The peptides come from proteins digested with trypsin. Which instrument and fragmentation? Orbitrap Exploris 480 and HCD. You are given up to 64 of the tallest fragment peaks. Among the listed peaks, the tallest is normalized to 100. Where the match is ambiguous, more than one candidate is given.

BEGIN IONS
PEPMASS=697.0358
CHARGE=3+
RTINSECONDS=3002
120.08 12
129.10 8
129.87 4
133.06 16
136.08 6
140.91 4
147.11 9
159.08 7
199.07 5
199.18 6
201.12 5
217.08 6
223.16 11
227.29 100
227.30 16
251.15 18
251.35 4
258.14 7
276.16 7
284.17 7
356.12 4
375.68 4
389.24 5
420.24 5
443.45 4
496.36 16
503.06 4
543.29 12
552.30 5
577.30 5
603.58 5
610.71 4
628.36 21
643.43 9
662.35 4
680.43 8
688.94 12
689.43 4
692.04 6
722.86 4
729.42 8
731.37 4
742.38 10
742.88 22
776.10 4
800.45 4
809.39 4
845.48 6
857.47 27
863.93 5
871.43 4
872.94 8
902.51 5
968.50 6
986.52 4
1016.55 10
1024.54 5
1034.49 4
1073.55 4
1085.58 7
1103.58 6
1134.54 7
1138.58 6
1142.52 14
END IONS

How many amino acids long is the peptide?
Residues: 20.

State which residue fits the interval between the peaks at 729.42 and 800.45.
The two peaks differ by 71.03; this matches alanine (A), residue mass 71.04.

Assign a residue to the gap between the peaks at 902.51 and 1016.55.
The gap amounts to 114.04; the matching residue is asparagine (N) at residue mass 114.04.

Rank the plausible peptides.
RLLLFSDGNSQ[+0.9840]GATPAAIEK
Posterior probability: 99%

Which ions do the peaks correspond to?
120.08 immonium F; 129.10 y1-H2O; 147.11 y1; 258.14 y2-H2O; 276.16 y2; 389.24 y3; 420.24 y9-H2O²⁺; 496.36 b4; 543.29 b10-H2O²⁺; 552.30 b10²⁺; 628.36 y6; 643.43 b5; 722.86 b14-NH3²⁺; 729.42 y7; 731.37 b14²⁺; 800.45 y8; 845.48 b7; 857.47 y9; 902.51 b8; 968.50 y10-H2O; 986.52 y10; 1016.55 b9; 1073.55 y11; 1085.58 b10-H2O; 1103.58 b10

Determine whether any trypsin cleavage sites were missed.
Missed sites: 1, after R1.

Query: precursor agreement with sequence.
The calculated m/z comes out at 697.0357, for an error of +0.2 ppm.